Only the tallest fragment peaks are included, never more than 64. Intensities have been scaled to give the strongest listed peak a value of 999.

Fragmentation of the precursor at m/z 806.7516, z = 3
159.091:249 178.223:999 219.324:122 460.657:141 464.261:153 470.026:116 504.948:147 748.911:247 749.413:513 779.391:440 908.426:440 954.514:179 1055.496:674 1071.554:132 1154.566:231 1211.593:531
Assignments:
| m/z | ion |
|---|---|
| 464.26 | y4 |
| 779.39 | y6 |
| 908.43 | y7 |
| 1055.50 | y8 |
| 1154.57 | y9 |
| 1211.59 | y10 |
| 954.51 | b7 |
| 159.09 | imm. W |
Matches:
1) AK(+114.04)QIVWNGPVGVFEWEAFAR (probable, 90%)
Formula: C114H164N30O29
Calculated mass: 2417.2280 Da
Precursor mass error: +2.0 ppm
Matched intensity: 55%
Bonds covered: 7 of 19
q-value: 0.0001
Source protein: Phosphoglycerate kinase 1 (PGK1, P00558)
Precursor neutral mass: 2417.233 Da

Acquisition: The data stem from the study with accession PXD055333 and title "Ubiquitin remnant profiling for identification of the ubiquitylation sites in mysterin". The specimen is from Homo sapiens. Experimental condition: strain: HEK293T; material: cells; genotype: mysterin RING finger and RZ finger mutant (H4014N/H4509A) overexpression; extract: K-ε-GG ubiquitin remnant peptide enrichment. Enzymatic digestion was performed using trypsin. How were the spectra acquired? On Orbitrap Fusion Lumos, using HCD.